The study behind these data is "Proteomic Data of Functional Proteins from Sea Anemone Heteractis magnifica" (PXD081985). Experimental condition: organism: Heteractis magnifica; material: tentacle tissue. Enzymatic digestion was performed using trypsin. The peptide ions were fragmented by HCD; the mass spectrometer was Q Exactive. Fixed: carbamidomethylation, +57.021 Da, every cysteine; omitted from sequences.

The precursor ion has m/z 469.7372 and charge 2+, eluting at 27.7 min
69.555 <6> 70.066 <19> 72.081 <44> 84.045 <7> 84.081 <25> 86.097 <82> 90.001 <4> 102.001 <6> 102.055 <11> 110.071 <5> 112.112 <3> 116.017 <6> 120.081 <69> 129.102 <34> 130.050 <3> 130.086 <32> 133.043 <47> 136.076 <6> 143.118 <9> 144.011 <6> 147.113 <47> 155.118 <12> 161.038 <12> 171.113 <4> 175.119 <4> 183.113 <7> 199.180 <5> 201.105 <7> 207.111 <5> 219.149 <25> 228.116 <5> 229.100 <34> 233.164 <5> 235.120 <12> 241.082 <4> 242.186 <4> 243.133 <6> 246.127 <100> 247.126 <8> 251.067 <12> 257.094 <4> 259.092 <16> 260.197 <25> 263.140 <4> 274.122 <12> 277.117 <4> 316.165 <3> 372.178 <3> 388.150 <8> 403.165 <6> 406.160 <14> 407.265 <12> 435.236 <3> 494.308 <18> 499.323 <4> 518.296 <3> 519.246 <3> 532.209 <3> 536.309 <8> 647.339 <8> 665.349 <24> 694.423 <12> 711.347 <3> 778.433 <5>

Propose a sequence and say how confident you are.
CLEEFLK, near certain, 98%

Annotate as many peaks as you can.
a2 246.13 | imm. L/I 86.10 | imm. F 120.08 | y1 147.11 | a1 133.04 | y1-18 129.10 | y1-17 130.09 | imm. K-17 84.08 | y2 260.20 | y5 665.35 | internal EE 259.09 | internal EEF 406.16 | y3 407.27 | b2 274.12 | imm. E 102.06 | y5-18 647.34 | y4 536.31 | internal EEF-18 388.15 | imm. E-18 84.05 | b3 403.17 | internal LE 243.13 | y6 778.43 | y2-18 242.19 | internal EF 277.12 | internal EE-18 241.08 | b4 532.21 | internal LEE 372.18 | y4-18 518.30 | internal LEEF 519.25

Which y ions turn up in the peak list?
y1, y2, y3, y4, y5 and y6.

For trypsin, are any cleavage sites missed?
None were missed.

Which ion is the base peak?
mz=246.127; ion=a2; description=the first 2 residues (CL), charge 1+, minus CO